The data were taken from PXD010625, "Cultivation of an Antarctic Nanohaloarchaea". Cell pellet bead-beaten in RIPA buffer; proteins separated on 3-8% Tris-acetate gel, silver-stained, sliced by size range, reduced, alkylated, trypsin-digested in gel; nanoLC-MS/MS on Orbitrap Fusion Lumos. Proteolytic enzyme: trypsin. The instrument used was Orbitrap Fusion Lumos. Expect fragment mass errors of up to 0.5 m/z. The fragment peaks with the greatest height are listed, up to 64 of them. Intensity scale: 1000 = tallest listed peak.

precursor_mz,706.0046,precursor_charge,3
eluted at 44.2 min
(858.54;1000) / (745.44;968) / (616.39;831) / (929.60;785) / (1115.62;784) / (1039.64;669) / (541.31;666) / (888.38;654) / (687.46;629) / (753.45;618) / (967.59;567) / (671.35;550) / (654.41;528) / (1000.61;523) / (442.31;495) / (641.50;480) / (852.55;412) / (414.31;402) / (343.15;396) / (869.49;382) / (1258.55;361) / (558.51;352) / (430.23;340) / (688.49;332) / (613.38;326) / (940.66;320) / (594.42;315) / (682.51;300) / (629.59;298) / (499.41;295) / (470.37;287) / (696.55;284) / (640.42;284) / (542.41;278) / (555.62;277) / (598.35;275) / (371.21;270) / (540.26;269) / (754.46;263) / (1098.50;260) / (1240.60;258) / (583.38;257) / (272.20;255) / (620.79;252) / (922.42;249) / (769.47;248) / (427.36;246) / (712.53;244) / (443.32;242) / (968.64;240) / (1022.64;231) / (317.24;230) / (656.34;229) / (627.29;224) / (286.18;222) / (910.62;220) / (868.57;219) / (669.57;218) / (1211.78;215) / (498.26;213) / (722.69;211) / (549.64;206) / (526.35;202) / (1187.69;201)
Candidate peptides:
1. TC[Carbamidomethyl]SPPETDLDAALEWLAAR 0.99
PTMs: carbamidomethylation on C2
Theoretical neutral mass: 2114.9943 Da
Precursor error: -1.1 ppm
Measured neutral mass: 2114.992 Da
Stretches of unproven order: T1-P5, E6-D8, A17-R19
Annotation:
- 317.24: y(3)
- 430.23: y(4)
- 616.39: y(5)
- 745.44: y(6)
- 858.54: y(7)
- 929.60: y(8)
- 1000.61: y(9)
- 1115.62: y(10)
- 558.51: y(10) 2+
- 272.20: b(5) 2+
- 888.38: b(8)
- 594.42: b(11) 2+
- 1258.55: b(12)
- 598.35: y(5)-H2O
- 620.79: b(12)-H2O 2+